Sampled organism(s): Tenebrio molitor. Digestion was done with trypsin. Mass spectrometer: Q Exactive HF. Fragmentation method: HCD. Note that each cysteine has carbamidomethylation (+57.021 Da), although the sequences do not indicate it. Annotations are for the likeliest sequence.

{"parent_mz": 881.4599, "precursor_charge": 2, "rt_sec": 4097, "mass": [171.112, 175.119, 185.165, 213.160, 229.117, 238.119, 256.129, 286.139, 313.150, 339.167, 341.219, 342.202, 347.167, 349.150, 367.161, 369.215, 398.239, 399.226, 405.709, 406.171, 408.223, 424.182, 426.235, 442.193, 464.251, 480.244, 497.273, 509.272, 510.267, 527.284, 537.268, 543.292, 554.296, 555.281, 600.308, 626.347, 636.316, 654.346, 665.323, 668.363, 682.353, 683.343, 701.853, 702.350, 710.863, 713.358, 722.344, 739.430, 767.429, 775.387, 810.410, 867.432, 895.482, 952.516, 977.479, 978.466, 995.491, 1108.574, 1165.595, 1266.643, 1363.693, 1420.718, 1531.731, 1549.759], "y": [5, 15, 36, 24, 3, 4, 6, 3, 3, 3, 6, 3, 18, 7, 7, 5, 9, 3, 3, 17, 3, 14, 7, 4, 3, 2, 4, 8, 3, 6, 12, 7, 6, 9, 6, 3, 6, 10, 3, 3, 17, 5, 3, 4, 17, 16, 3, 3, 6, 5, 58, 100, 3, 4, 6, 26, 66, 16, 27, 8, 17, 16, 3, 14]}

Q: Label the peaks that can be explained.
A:
mz,ion
175.119,y1
347.167,y3
543.292,y5
600.308,y6
713.358,y7
810.410,y8
867.432,y9
995.491,y10
1108.574,y11
1165.595,y12
1266.643,y13
1363.693,y14
682.353,y14^2
1420.718,y15
710.863,y15^2
1549.759,y16
775.387,y16^2
213.160,b2
342.202,b3
399.226,b4
654.346,b7
767.429,b8
895.482,b9
952.516,b10
977.479,y10-H2O
978.466,y10-NH3
701.853,y15-H2O^2
702.350,y15-NH3^2
185.165,a2
626.347,a7
739.430,a8
171.112,internal GI
229.117,internal VE
238.119,internal GPT-H2O
256.129,internal GPT
286.139,internal VEG
313.150,internal GPTG
369.215,internal PTGI
464.251,internal PP[Oxidation]GPV
497.273,internal PTGIQ
554.296,internal PTGIQG

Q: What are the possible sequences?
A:
  IVEGPTGIQGPP[Oxidation]GPVGDR (prob. 90%)

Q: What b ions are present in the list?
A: b2, b3, b4, b7, b8, b9 and b10.

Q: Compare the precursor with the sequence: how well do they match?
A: The theoretical m/z is 881.4601, which gives an error of -0.3 ppm.

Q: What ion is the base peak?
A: m/z: 867.432 | Ion: y9 | Description: the last 9 residues (GPPGPVGDR), charge 1+